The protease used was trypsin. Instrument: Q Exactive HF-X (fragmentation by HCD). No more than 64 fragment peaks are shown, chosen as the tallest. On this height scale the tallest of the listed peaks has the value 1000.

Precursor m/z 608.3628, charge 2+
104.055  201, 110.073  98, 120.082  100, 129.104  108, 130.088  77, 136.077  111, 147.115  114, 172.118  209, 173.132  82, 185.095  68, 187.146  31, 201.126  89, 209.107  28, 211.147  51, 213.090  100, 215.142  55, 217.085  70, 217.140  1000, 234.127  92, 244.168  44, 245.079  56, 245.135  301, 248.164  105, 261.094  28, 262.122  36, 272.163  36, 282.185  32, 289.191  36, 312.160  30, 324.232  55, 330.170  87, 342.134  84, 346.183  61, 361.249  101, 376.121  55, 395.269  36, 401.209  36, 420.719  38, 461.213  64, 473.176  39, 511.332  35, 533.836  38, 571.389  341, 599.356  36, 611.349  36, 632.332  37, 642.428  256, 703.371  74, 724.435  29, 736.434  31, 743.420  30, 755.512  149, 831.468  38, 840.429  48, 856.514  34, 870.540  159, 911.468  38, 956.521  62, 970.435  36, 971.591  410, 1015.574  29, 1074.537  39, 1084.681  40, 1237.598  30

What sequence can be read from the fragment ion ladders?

At charge 2+, a precursor m/z of 608.3628 gives a neutral mass of 1214.711 Da.

In the y series, reading runs from the C-terminus and begins at water plus a proton (19.018):
y1 147.115: +128.097 = K
y2 248.164: +101.049 = T
y3 361.249: +113.085 = L/I
y5 571.389: +210.140 = a mass that would fit L/I + P
y6 642.428: +71.039 = A
y7 755.512: +113.084 = L/I
y8 870.540: +115.028 = D
y9 971.591: +101.051 = T
y10 1084.681: +113.090 = L/I
MH+ - last y ion: 131.04 = M

b ladder (N-terminus first), start = proton (1.007):
b2 245.135: +244.128 = a mass that would fit F + P, or L/I + M
b3 346.183: +101.048 = T
b4 461.213: +115.030 = D

What the steps support is MLTDLA[gap 210.140]LTK; they leave the rest open. L = Leu or Ile.

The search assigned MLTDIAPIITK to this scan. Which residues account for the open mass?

The gap of 210.140 is PI, calculated 210.137.
The whole peptide comes to 1214.694 Da, against 1214.711 measured.

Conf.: 99%
What each peak is:
104.06: imm(M)
129.10: y1-H2O
130.09: y1-NH3
147.12: y1
187.15: LT-CO internal
211.15: PI internal
215.14: LT internal
217.09: TD internal
217.14: a2
245.14: b2
248.16: y2
282.19: IAP internal
312.16: LTD-H2O internal
324.23: PII internal
330.17: LTD internal
346.18: b3
361.25: y3
395.27: IAPI internal
401.21: TDIA internal
461.21: b4
533.84: y10-H2O^2
571.39: y5
599.36: p-H2O^2
642.43: y6
755.51: y7
870.54: y8
971.59: y9
1084.68: y10